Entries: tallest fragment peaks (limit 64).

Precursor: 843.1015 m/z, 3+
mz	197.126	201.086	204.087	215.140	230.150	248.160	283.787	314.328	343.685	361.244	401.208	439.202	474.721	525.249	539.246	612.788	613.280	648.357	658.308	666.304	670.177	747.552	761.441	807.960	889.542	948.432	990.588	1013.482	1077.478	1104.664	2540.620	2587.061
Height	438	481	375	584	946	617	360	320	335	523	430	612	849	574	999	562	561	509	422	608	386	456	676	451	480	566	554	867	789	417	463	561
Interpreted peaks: {"y2 +TK": 248.160, "y3 +L": 361.244, "y6 +ATD": 648.357, "y7 +L": 761.441, "y8 +K": 889.542, "y9 +T": 990.588, "b5": 666.304, "b7++ +PN": 439.202, "b8 +A": 948.432, "b8++": 474.721, "b9 +E": 1077.478, "b9++": 539.246, "y2-H2O": 230.150, "b9-CH4SO": 1013.482, "int AE": 201.086, "int IT": 215.140}
Candidate: M(+15.99)SQRFPNAEFAEITKLATDLTK
Assignment confidence: 99%
Alternative assignments: -
Elemental formula: C111H179N29O36S; Precursor mass error: +1.5 ppm; Intensity explained: 60%; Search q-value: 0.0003; Protein match: Albumin (Alb, A0A0G2JSH5); Measured neutral mass: 2526.283 Da

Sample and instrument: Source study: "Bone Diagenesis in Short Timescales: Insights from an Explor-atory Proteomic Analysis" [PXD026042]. The sample was taken from Rattus rattus. Recorded for this sample: material: limb bone; extract: acid-insoluble guanidine hydrochloride extract. The digest was prepared with trypsin. Spectrometer: Q Exactive HF.